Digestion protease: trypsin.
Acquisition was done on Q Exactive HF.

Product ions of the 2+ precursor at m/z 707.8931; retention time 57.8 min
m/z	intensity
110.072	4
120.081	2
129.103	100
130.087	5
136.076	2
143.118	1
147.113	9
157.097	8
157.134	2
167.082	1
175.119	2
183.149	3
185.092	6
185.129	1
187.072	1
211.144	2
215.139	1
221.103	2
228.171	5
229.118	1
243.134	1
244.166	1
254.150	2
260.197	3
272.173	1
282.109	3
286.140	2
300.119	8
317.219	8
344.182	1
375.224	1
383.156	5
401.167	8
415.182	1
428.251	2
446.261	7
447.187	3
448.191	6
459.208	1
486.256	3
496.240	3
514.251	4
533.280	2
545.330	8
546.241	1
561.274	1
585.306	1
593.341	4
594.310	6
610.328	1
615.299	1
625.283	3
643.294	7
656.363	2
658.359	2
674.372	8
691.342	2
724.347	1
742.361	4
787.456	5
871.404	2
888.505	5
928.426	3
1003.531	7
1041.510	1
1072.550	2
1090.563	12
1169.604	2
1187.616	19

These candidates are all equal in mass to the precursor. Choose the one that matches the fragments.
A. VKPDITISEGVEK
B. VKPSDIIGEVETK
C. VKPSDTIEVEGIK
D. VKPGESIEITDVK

Chosen: C (VKPSDTIEVEGIK). b and y ions that find a matching peak: 7 for A, 8 for B, 14 for C and 8 for D.

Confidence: 0.99
Fragment matches:
147.11: y1
260.20: y2
317.22: y3
446.26: y4
545.33: y5
674.37: y6
787.46: y7
888.51: y8
1003.53: y9
1090.56: y10
1187.62: y11
594.31: y11++
658.36: y12++
228.17: b2
129.10: y1-H2O
130.09: y1-NH3
428.25: y4-H2O
656.36: y6-H2O
1072.55: y10-H2O
1169.60: y11-H2O
585.31: y11-H2O++
211.14: b2-NH3
282.11: internal PSD-H2O
286.14: internal VEG
300.12: internal PSD
344.18: internal TIE
401.17: internal PSDT
415.18: internal EVEG
459.21: internal DTIE
514.25: internal PSDTI
643.29: internal PSDTIE